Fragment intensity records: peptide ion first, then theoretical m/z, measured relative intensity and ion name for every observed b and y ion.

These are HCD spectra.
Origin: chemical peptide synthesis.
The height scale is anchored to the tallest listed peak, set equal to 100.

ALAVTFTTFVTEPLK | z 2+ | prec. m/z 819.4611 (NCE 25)
147.113 5 y(1)
185.128 21 b(2)
256.166 60 b(3)
355.234 18 b(4)
357.250 23 y(3)
456.282 12 b(5)
486.292 9 y(4)
587.340 11 y(5)
603.350 4 b(6)
642.348 2 y(11)++
686.408 11 y(6)
691.882 3 y(12)++
704.398 2 b(7)
805.445 2 b(8)
833.477 18 y(7)
934.524 26 y(8)
1035.572 53 y(9)
1051.582 2 b(10)
1152.630 2 b(11)
1182.641 53 y(10)
1283.688 100 y(11)
1382.757 20 y(12)
1453.794 16 y(13)

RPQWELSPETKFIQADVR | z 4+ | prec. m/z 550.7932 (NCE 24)
254.161 8 b(2)
274.187 16 y(2)
284.653 1 b(4)++
349.174 9 b(5)++
382.220 5 b(3)
405.716 15 b(6)++
435.238 73 y(11)+++
449.233 31 b(7)++
460.251 4 y(4)
464.249 16 y(12)+++
539.306 7 y(9)++
544.958 3 y(14)+++
568.299 7 b(4)
588.310 4 y(5)
603.828 5 y(10)++
652.354 100 y(11)++
695.870 28 y(12)++
697.342 25 b(5)
701.394 1 y(6)
750.386 2 b(12)++
752.412 11 y(13)++
810.426 17 b(6)
816.933 2 y(14)++
848.462 3 y(7)
897.458 16 b(7)

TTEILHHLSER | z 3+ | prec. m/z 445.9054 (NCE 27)
203.103 25 b(2)
304.162 2 y(2)
321.172 21 y(5)++
332.145 2 b(3)
389.701 40 y(6)++
391.194 15 y(3)
445.229 6 b(4)
446.243 65 y(7)++
502.785 38 y(8)++
504.278 24 y(4)
567.307 100 y(9)++
581.299 1 b(10)++
617.831 49 y(10)++
641.337 42 y(5)
778.395 18 y(6)
891.480 6 y(7)

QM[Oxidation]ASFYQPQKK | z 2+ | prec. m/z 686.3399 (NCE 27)
147.113 15 y(1)
275.208 18 y(2)
276.101 21 b(2)
347.138 9 b(3)
403.266 3 y(3)
434.170 3 b(4)
500.319 100 y(4)
513.274 12 y(8)++
548.793 6 y(9)++
613.287 6 b(10)++
622.311 12 y(10)++
628.378 12 y(5)
744.302 3 b(6)
791.441 36 y(6)
872.361 6 b(7)
938.509 24 y(7)
1025.542 24 y(8)
1096.579 45 y(9)

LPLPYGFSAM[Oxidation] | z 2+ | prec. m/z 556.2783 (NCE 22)
166.053 100 y(1)
211.144 6 b(2)
237.090 29 y(2)
324.122 28 y(3)
324.228 13 b(3)
471.191 2 y(4)
528.212 7 y(5)
584.344 9 b(5)
641.366 4 b(6)
691.276 2 y(6)
788.328 15 y(7)
875.466 23 b(8)
946.503 74 b(9)

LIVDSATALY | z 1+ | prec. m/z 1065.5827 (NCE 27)
227.175 34 b(2)
295.165 7 y(2)
326.244 11 b(3)
441.271 22 b(4)
528.303 11 b(5)
599.340 26 b(6)
700.388 37 b(7)
771.425 100 b(8)
884.509 28 b(9)

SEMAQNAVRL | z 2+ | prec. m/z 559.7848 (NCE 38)
132.102 3 y(1)
217.082 100 b(2)
288.203 25 y(2)
348.122 16 b(3)
387.271 15 y(3)
419.159 3 b(4)
458.309 19 y(4)
572.352 57 y(5)
700.410 69 y(6)
771.447 93 y(7)
902.488 71 y(8)

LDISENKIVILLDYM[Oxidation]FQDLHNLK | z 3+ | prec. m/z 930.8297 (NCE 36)
147.113 31 y(1)
229.118 57 b(2)
260.197 20 y(2)
342.202 36 b(3)
374.240 45 y(3)
400.711 7 b(7)++
457.253 9 b(8)++
507.772 10 y(8)++
511.299 73 y(4)
558.277 10 b(5)
563.329 6 b(10)++
624.383 50 y(5)
672.320 14 b(6)
739.410 45 y(6)
800.415 39 b(7)
833.419 8 y(13)++
867.468 30 y(7)
913.499 93 b(8)
1012.567 100 b(9)
1014.537 67 y(8)
1125.651 68 b(10)
1161.572 10 y(9)
1238.735 24 b(11)
1324.635 10 y(10)
1439.662 13 y(11)